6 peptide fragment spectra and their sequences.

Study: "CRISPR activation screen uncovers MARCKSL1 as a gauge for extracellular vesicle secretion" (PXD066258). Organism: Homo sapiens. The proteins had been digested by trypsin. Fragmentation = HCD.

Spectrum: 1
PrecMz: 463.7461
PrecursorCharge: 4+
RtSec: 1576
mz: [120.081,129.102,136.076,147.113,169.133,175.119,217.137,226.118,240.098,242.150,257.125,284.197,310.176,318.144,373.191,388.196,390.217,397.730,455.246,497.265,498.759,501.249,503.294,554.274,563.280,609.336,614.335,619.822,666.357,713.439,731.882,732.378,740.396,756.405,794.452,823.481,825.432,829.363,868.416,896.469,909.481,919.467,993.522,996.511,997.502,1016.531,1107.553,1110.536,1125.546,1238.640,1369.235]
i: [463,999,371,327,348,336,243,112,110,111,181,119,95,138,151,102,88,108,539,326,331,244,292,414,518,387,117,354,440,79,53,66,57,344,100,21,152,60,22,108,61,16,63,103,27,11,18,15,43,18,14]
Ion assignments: 147.113 = y(1), 503.294 = y(4), 666.357 = y(5), 794.452 = y(6), 397.730 = y(6)^2+, 909.481 = y(7), 455.246 = y(7)^2+, 996.511 = y(8), 498.759 = y(8)^2+, 1125.546 = y(9), 563.280 = y(9)^2+, 1238.640 = y(10), 619.822 = y(10)^2+, 740.396 = y(12)^2+, 373.191 = b(3), 501.249 = b(4), 614.335 = b(5), 129.102 = y(1)-H2O, 1107.553 = y(9)-H2O, 554.274 = y(9)-H2O^2+, 731.882 = y(12)-NH3^2+, 217.137 = a(2), 242.150 = QL internal, 257.125 = QQ internal, 136.076 = imm. Y, 732.378 = y(12)-NH3^2+ M+1
Best match: LMQQLLESDKYAERK
Confidence: 99%
Chemical formula: C80H134N22O26S | Precursor error: -0.4 ppm | Cleavages seen: 10 of 14

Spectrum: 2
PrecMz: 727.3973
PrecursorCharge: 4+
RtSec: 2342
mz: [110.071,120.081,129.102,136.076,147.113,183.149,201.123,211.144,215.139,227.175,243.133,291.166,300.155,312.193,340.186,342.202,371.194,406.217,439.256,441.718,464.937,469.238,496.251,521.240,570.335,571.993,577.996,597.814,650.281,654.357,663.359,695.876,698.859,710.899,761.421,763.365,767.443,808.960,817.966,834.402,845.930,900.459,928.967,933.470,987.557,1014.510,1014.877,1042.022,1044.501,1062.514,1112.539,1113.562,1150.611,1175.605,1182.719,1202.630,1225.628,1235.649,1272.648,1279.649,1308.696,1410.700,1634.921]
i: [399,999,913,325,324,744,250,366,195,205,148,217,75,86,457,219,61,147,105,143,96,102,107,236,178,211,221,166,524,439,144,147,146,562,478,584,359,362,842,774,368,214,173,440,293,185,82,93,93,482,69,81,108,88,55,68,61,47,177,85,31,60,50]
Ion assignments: 147.113 = y(1), 406.217 = y(3), 521.240 = y(4), 650.281 = y(5), 763.365 = y(6), 834.402 = y(7), 933.470 = y(8), 1062.514 = y(9), 1175.605 = y(10), 1272.648 = y(11), 570.335 = b(5), 597.814 = b(10)^2+, 654.357 = b(11)^2+, 710.899 = b(12)^2+, 767.443 = b(13)^2+, 1634.921 = b(14), 817.966 = b(14)^2+, 577.996 = b(15)^3+, 987.557 = b(17)^2+, 129.102 = y(1)-H2O, 1044.501 = y(9)-H2O, 808.960 = b(14)-H2O^2+, 183.149 = PI-CO internal, 201.123 = VT internal, 211.144 = PI internal, 215.139 = LT internal, 227.175 = II internal, 243.133 = EI internal, 300.155 = EVA internal, 312.193 = LTP internal, 340.186 = PIE internal, 342.202 = IEV internal, 439.256 = PIEV internal, 496.251 = THKE internal, 110.071 = imm. H
Best match: TRVNVTHKEEIILTPIEVAIEDMQK
Confidence: 98%
Chemical formula: C127H216N34O41S | Precursor error: +0.6 ppm | Cleavages seen: 15 of 24

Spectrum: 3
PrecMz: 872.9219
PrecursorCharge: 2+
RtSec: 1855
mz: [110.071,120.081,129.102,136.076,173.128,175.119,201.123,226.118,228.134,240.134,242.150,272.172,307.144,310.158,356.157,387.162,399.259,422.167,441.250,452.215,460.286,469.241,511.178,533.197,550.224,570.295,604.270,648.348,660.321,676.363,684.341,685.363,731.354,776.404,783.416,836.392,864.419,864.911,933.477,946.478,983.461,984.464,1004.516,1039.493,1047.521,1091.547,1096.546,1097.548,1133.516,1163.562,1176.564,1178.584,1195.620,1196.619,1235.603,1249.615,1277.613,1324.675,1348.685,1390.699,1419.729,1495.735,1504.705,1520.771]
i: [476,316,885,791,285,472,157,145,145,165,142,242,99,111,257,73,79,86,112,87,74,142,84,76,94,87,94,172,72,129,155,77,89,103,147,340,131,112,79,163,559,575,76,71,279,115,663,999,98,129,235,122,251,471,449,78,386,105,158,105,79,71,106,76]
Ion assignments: 175.119 = y(1), 460.286 = y(4), 676.363 = y(6), 836.392 = y(7), 983.461 = y(8), 1096.546 = y(9), 1195.620 = y(10), 422.167 = b(4), 550.224 = b(5), 1178.584 = y(10)-NH3, 533.197 = b(5)-NH3, 387.162 = SGNQ internal, 120.081 = imm. F, 136.076 = imm. Y, 984.464 = y(8) M+1
Best match: YSGNQVLFC[+57.0215]SETIAR
Confidence: 99%
Chemical formula: C75H117N21O25S | Precursor error: +2.4 ppm | Cleavages seen: 8 of 14

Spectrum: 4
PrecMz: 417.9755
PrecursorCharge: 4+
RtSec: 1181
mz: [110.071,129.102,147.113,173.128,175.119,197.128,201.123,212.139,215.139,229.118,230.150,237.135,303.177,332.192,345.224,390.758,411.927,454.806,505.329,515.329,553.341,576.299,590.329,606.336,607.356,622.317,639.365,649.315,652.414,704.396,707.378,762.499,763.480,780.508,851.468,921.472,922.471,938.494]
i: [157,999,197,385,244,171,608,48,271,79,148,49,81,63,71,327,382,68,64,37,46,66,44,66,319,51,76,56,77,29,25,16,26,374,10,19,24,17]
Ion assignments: 147.113 = y(1), 576.299 = y(5), 704.396 = y(6), 851.468 = y(7), 938.494 = y(8), 129.102 = y(1)-H2O, 921.472 = y(8)-NH3
Best match: TAEKTSLSFKSDQVK
Confidence: 90%
Chemical formula: C72H121N19O26 | Precursor error: -0.1 ppm | Cleavages seen: 5 of 14

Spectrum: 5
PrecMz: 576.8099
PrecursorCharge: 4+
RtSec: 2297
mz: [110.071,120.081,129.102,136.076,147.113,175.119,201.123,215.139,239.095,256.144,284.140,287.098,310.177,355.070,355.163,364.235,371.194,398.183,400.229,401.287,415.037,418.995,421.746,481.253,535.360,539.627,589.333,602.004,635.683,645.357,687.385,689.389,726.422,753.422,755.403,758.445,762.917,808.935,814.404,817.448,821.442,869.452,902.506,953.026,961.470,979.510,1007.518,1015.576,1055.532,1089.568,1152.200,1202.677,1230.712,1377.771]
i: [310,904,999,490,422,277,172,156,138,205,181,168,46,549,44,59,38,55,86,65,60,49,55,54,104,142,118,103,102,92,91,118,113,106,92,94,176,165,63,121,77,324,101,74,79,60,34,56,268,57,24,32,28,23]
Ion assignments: 175.119 = y(1), 401.287 = y(3), 645.357 = y(5), 758.445 = y(6), 1015.576 = y(8), 1230.712 = y(10), 1377.771 = y(11), 689.389 = y(11)^2+, 753.422 = y(12)^2+, 817.448 = y(13)^2+, 902.506 = y(15)^2+, 602.004 = y(15)^3+, 953.026 = y(16)^2+, 635.683 = y(16)^3+, 287.098 = b(3), 808.935 = y(13)-NH3^2+, 821.442 = b(15)-H2O^2+, 120.081 = imm. F
Best match: DGNITGIQQFSKKEIEDLLR
Confidence: 99%
Chemical formula: C100H166N28O34 | Precursor error: -0.7 ppm | Cleavages seen: 12 of 19

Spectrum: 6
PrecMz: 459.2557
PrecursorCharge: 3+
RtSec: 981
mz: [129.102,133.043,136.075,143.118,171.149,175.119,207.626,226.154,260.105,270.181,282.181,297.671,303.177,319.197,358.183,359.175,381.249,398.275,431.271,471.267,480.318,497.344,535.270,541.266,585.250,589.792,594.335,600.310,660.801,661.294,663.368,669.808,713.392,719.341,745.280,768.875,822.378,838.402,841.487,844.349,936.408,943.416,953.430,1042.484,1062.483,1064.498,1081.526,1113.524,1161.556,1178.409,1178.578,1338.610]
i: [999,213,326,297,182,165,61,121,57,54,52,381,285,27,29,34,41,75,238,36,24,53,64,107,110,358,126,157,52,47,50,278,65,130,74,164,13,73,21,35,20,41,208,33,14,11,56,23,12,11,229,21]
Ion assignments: 319.197 = y(3), 535.270 = y(5), 663.368 = y(6), 358.183 = b(3), 471.267 = b(4), 600.310 = b(5), 713.392 = b(6), 841.487 = b(7), 129.102 = y(1)-H2O
Best match: SRNLEIKTDTAK
Confidence: 90%
Chemical formula: C57H102N18O21 | Precursor error: -1.0 ppm | Cleavages seen: 6 of 11